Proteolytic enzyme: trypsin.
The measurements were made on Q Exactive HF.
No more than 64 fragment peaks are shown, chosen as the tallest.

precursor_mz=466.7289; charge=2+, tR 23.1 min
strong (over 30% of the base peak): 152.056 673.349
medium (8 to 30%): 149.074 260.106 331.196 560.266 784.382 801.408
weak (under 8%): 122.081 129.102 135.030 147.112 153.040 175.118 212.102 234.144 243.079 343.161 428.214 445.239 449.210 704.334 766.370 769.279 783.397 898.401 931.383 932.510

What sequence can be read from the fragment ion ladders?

Since the precursor at m/z 466.7289 has charge 2+, its neutral mass is 931.443 Da.

y ions read from the C-terminal end; the starting point is water plus a proton (19.018):
y1 147.112: +128.094 = K
y2 234.144: +87.032 = S
y3 331.196: +97.052 = P
y4 445.239: +114.043 = N
y5 560.266: +115.027 = D
y6 673.349: +113.083 = L/I
y7 801.408: +128.059 = Q
Step from the final y ion to the whole peptide (MH+): 131.04 = M

Matched to MQLDNPSK, 931.443 Da calc. These steps cannot tell L from I.

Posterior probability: 0.99
Explained peaks: y6 (673.349), y7-NH3 (784.382), y3 (331.196), y5 (560.266), y7 (801.408), b2 (260.106), y7-H2O (783.397), y4 (445.239), y1-H2O (129.102), b2-NH3 (243.079), y1 (147.112), y2 (234.144), y4-NH3 (428.214), NP internal (212.102), LDN internal (343.161)